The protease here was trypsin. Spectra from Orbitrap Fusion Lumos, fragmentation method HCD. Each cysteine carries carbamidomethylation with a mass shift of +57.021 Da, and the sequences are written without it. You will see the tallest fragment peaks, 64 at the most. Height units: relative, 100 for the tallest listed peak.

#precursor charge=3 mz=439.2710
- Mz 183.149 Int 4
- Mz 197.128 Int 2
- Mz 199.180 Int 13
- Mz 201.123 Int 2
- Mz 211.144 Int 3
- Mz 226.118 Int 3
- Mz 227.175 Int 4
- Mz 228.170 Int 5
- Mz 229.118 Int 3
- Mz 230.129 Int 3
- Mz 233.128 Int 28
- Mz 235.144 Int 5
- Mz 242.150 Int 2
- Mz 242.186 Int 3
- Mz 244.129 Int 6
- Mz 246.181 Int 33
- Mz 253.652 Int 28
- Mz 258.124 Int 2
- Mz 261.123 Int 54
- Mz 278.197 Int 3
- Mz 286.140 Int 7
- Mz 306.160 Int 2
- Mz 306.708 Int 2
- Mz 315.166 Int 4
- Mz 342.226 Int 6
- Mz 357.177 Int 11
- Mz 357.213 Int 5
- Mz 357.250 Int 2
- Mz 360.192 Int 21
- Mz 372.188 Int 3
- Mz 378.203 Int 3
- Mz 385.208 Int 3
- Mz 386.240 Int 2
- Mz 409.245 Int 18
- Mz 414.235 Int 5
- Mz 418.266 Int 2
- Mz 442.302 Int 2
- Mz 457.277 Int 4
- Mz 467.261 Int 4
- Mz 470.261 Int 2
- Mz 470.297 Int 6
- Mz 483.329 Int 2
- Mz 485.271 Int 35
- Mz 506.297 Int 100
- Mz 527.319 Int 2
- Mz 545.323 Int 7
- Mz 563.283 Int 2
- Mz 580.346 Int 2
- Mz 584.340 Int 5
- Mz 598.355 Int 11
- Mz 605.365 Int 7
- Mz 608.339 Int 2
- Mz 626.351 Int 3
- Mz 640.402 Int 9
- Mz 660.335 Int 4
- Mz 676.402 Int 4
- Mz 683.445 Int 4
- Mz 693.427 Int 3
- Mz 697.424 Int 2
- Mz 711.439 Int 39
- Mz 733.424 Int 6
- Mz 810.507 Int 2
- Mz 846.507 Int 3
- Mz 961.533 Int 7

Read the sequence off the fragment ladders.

Precursor m/z 439.2710, charge 3+, neutral mass 1314.791 Da.

With water plus a proton (19.018) as the starting point, the y ladder from the C-terminus reads:
y2 246.181: +227.163 = maybe K + V; order not shown
y3 409.245: +163.064 = Y
y4 506.297: +97.052 = P
y5 605.365: +99.068 = V
y6 676.402: +71.037 = A
y7 733.424: +57.022 = G
y8 846.507: +113.083 = L/I
y9 961.533: +115.026 = D
The gap from the last y ion to the whole peptide (MH+) is 354.27, which corresponds to a stretch that the mass alone does not identify

Take a proton (1.007) as the start and read the b series from the N-terminus:
b2 227.175: +226.168 = maybe L/I + L/I
b4 470.297: +243.122 = maybe D + K, or R + S; order not shown
b6 640.402: +170.105 = maybe A + V, or G + L/I; order not shown
b7 711.439: +71.037 = A
b8 810.507: +99.068 = V

Between the cleavages of b 227.175 and y 961.533, by the precursor mass: 128.10 = K

So far the sequence reads (226.168 Da)KDLGAVPY(227.163 Da), with masses in place of the unread parts. L stands for leucine or isoleucine, which have the same mass.

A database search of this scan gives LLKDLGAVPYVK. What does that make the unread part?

226.168 Da is LL, whose residues add up to 226.168.
227.163 Da is VK, whose residues add up to 227.163.
Calculated mass 1314.791 Da; observed 1314.791 Da.

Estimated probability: 99%
Assignments: 197.128 = int(VP), 199.180 = a2, 201.123 = int(DL-CO), 227.175 = b2, 228.170 = y2-H2O, 229.118 = int(DL), 233.128 = int(PY-CO), 242.150 = int(LGA), 242.186 = int(LK), 244.129 = int(KD), 246.181 = y2, 253.652 = y4²⁺, 261.123 = int(PY), 286.140 = int(DLG), 357.177 = int(DLGA), 357.213 = int(LKD), 360.192 = int(VPY), 409.245 = y3, 414.235 = int(KDLG), 442.302 = a4, 470.297 = b4, 506.297 = y4, 545.323 = y10²⁺, 605.365 = y5, 640.402 = b6, 676.402 = y6, 683.445 = a7, 693.427 = b7-H2O, 711.439 = b7, 733.424 = y7, 810.507 = b8, 846.507 = y8, 961.533 = y9